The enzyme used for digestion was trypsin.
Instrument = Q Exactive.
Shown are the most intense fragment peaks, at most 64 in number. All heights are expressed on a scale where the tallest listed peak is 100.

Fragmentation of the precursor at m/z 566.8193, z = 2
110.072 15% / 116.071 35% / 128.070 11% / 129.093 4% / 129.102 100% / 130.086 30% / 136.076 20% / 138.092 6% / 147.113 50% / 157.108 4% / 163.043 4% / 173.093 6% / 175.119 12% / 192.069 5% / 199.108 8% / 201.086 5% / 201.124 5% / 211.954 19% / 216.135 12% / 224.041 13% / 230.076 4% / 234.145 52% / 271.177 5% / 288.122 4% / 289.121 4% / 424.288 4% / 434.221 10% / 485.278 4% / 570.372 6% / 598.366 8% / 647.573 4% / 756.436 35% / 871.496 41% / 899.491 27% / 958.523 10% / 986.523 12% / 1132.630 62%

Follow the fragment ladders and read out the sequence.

The uncharged mass of the precursor at m/z 566.8193 (2+) is 1131.624 Da.

The y series goes from the C-terminus, and its starting value is water plus a proton (19.018):
y1 147.113: +128.095 = K
y2 234.145: +87.032 = S
y4 434.221: +200.076 = a mass that would fit A + E, or C + P
Remainder from the last y ion to MH+: 698.41 = a gap, left open

The b ions, taken from the N-terminus, build up from a proton (1.007):
b? 485.278: +484.271 = a gap, left open
b? 598.366: +113.088 = L/I
b? 756.436: +158.070 = a mass that would fit A + S, or G + T
b? 899.491: +143.055 = E(+14.02)
b? 986.523: +87.032 = S
Last b ion to whole peptide (MH+, less water): 128.10 = K

Across the two ladders, b 598.366 to the complement of y 434.221: 101.05 = T
Across the two ladders, b 756.436 to the complement of y 434.221: 57.02 = G

Partial sequence: [484.271]LTGE[+14.0157]SK. Leu and Ile weigh the same, so both are written L.

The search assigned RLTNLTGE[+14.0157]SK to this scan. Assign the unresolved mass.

Gap 484.271 -> RLTN (484.276)
Peptide mass: 1131.625 Da (calculated).

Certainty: 90%
Peaks accounted for: {"y1 +K": 147.113, "y2 +S": 234.145, "y4 +GE[+14.0157]": 434.221, "b4": 485.278, "b5 +L": 598.366, "b7 +TG": 756.436, "b8 +E[+14.0157]": 899.491, "b9 +S": 986.523, "y1-18": 129.102, "y1-17": 130.086, "y2-18": 216.135, "y9-18": 958.523, "a5": 570.372, "a8": 871.496, "parent": 1132.630}